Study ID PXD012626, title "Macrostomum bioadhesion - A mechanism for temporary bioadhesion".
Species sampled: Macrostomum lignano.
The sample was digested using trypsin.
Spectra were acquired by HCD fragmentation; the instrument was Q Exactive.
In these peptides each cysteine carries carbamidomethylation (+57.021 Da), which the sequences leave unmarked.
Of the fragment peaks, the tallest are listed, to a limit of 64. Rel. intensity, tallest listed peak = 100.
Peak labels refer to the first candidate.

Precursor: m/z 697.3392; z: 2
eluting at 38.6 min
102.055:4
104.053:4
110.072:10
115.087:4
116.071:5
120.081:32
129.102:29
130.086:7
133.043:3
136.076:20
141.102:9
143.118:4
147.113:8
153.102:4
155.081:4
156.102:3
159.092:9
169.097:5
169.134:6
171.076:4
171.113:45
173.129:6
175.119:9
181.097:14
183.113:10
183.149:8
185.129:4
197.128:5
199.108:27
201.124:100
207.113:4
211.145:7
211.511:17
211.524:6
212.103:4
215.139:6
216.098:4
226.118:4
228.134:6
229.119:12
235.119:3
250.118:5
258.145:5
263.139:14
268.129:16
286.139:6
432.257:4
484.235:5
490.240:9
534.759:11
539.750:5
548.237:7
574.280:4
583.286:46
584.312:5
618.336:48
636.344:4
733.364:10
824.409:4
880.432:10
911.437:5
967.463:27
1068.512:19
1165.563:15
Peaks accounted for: [(147.113, "y1 +K"), (432.257, "y3 +RE"), (618.336, "y4 +W"), (733.364, "y5 +D"), (880.432, "y6 +F"), (967.463, "y7 +S"), (484.235, "y7++"), (1068.512, "y8 +T"), (534.759, "y8++"), (1165.563, "y9 +P"), (583.286, "y9++"), (229.119, "b2 +DL"), (129.102, "y1-H2O"), (130.086, "y1-NH3"), (258.145, "y2-H2O"), (574.280, "y9-H2O++"), (201.124, "a2"), (171.113, "int. PT-CO"), (181.097, "int. PT-H2O"), (183.149, "int. LP-CO"), (199.108, "int. PT"), (211.145, "int. LP"), (268.129, "int. PTS-H2O"), (286.139, "int. PTS"), (548.237, "int. PTSFD"), (102.055, "Imm-E"), (120.081, "Imm-F"), (159.092, "Imm-W")]
ID: DLPTSFDWREK
Confidence in the match: 99%
Other candidates: none close
Chemical formula: C63H92N16O20; Calculated monoisotopic mass: 1392.6674 Da; Share of listed intensity explained: 71%; Cleavages seen: 8 of 10; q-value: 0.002; Measured neutral mass: 1392.664 Da; Residues the ladder does not order: D1-L2, R9-E10